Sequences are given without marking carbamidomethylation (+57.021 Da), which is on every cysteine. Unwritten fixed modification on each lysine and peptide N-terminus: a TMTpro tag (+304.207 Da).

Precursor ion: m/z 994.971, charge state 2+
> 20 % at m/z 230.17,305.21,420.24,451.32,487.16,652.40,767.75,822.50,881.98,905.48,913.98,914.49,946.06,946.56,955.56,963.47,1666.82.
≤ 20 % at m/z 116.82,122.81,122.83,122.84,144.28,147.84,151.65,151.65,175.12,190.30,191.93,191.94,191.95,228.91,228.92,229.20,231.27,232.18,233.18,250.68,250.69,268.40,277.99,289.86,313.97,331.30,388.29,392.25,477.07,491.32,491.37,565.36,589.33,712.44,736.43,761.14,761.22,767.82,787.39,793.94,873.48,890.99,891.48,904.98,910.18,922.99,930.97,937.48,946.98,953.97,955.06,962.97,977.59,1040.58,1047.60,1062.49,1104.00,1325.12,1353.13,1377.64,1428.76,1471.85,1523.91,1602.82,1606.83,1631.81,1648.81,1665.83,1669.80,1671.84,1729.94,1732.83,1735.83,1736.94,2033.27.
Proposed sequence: SQS(+79.97)M(+15.99)DAM(+15.99)GLSNK
ID confidence: highly likely, 90%
Runners-up: none close
Modifications: phosphorylation on S3, oxidation on M4 and oxidation on M7
Formula: C65[13C]14H136N17[15N]4O31PS2
Calculated mass: 1987.9241 Da
Intensity explained: 11%
Taxon: Mus musculus
Observed mass: 1987.927 Da
Matched peaks: 305.21 -> tag ion, 392.25 -> b(1), 451.32 -> y(1), 565.36 -> y(2), 589.33 -> b(3)-98, 652.40 -> y(3), 822.50 -> y(5), 1040.58 -> y(7)

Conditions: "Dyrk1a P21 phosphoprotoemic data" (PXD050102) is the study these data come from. Taxonomy: Mus musculus. Sample conditions: material: whole brain; time: postnatal day 21; extract: phosphopeptide immunoaffinity enrichment. Protease for the digest: trypsin. Fragmentation: HCD; instrument: Orbitrap Fusion.